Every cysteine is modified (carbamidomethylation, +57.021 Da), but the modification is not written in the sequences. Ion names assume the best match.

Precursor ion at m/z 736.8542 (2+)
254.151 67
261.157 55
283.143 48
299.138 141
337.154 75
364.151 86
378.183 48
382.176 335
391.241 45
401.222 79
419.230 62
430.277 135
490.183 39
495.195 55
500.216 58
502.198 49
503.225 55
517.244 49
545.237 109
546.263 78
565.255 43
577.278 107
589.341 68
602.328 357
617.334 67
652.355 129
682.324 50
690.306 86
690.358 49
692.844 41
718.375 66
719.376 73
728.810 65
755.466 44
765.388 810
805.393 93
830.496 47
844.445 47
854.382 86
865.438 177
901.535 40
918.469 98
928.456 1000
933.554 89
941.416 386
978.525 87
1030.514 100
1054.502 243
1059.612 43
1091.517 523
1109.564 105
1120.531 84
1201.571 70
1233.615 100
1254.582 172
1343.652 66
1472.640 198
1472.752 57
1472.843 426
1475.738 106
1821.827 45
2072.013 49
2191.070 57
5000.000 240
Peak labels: y(4) (430.277), y(6) (602.328), y(7) (765.388), y(8) (928.456), y(9) (1091.517), y(9)++ (546.263), y(10) (1254.582), b(3) (382.176), b(4) (545.237), a(4) (517.244)
Peptide: AFYYYYGDLAAR
P(correct): 0.90
Other possibilities: -
Modifications: none | Elemental formula: C72H93N15O19 | Calculated monoisotopic mass: 1471.6772 Da | Mass error: +11.3 ppm | Precursor neutral mass: 1471.694 Da | Residues whose order the peaks leave open: A1-F2, G7-D8, L9-R12

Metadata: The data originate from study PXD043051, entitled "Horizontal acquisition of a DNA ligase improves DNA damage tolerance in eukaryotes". The sample was obtained from Adineta vaga. Recorded for this sample: material: whole animal soluble protein extract. The digesting enzyme was trypsin. Instrument for these spectra: timsTOF Pro.